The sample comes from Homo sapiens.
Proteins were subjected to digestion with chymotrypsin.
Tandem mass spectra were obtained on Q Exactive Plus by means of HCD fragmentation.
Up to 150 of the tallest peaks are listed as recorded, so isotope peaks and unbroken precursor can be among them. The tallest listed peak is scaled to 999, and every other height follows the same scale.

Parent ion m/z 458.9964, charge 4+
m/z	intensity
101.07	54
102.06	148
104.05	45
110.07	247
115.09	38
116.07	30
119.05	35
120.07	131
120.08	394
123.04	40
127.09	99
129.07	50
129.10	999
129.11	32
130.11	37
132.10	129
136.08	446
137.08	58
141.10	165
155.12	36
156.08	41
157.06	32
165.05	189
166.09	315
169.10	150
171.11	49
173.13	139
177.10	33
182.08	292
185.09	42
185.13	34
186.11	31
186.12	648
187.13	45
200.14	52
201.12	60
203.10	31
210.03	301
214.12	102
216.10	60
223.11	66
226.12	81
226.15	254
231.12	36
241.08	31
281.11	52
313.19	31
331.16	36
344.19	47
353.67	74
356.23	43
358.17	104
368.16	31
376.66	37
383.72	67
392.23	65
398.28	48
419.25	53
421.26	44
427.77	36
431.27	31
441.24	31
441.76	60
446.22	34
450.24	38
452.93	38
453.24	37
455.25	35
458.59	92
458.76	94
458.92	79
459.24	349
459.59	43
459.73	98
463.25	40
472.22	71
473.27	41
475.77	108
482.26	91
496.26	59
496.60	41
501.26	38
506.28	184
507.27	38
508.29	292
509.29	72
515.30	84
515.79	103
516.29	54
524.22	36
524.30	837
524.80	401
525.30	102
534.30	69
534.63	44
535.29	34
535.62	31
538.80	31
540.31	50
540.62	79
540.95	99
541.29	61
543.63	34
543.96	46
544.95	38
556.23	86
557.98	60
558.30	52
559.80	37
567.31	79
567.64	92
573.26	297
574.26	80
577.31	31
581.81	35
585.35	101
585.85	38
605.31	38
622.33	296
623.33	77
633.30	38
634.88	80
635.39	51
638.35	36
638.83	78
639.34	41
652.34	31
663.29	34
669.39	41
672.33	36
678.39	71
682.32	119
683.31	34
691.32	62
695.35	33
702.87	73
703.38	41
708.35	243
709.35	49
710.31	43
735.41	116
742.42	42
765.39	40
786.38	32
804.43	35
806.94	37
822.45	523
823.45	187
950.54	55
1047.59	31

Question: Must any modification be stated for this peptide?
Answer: None to report.

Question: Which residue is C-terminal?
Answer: Residue: phenylalanine (F).

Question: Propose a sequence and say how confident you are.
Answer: NVTNKNDPKSINSRVF (99%)

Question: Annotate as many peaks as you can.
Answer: 120.08 imm. F | 129.11 imm. R | 166.09 y1 | 186.12 a2 | 187.13 a2+i | 214.12 b2 | 313.19 int PKS | 344.19 int TNK | 358.17 int KND | 421.26 y3 | 472.22 int NKND | 475.77 y8(2+) | 508.29 y4 | 509.29 y4+i | 515.30 y9-18(2+) | 515.79 y9-17(2+) | 516.29 y9-17(2+)+i | 524.30 y9(2+) | 524.80 y9(2+)+i | 525.30 y9(2+)+2i | 540.62 y14(3+) | 540.95 y14(3+)+i | 541.29 y14(3+)+2i | 581.81 y10(2+) | 622.33 y5 | 623.33 y5+i | 638.83 y11(2+) | 639.34 y11(2+)+i | 702.87 y12(2+) | 703.38 y12(2+)+i | 735.41 y6 | 804.43 y7-18 | 822.45 y7 | 823.45 y7+i | 950.54 y8 | 1047.59 y9

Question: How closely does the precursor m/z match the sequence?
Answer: Theory gives m/z 458.9958; the error is then +1.3 ppm.

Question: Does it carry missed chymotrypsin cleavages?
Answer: Zero missed sites.

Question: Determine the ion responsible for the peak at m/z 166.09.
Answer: The ion observed at m/z 166.09 is y1. It represents the last residue (F), charge 1+.

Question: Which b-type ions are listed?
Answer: b2.